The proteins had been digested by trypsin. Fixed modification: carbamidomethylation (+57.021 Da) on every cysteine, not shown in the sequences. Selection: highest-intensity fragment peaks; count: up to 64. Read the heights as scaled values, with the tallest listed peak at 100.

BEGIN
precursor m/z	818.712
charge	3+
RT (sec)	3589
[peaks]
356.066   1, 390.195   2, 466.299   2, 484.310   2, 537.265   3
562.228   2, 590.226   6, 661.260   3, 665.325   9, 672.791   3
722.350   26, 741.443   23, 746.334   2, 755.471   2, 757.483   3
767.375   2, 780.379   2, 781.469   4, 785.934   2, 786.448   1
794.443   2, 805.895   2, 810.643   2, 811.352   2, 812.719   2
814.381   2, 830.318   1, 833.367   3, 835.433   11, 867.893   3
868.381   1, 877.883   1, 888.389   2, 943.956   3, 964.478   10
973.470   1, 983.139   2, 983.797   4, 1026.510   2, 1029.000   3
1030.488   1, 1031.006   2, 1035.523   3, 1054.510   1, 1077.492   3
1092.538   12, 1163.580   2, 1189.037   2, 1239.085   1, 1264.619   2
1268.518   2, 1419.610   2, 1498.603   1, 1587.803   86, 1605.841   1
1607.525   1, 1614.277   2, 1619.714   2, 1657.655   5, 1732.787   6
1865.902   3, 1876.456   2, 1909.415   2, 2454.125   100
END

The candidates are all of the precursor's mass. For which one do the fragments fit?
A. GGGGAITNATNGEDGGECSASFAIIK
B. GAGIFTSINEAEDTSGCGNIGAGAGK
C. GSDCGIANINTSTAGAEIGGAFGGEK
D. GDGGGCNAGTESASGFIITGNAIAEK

The answer is C.

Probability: 99%
Interpreted peaks: 2454.13 = precursor, 722.35 = y8, 1092.54 = y12, 835.43 = y9, 964.48 = y10, 665.33 = y7, 1732.79 = b18, 590.23 = b6, 537.27 = y5, 661.26 = b7, 1035.52 = y11, 1163.58 = y13, 390.20 = y4, 562.23 = a6, 888.39 = b9, 1619.71 = b17, 1419.61 = b15, 1264.62 = y14, 812.72 = precursor-H2O+++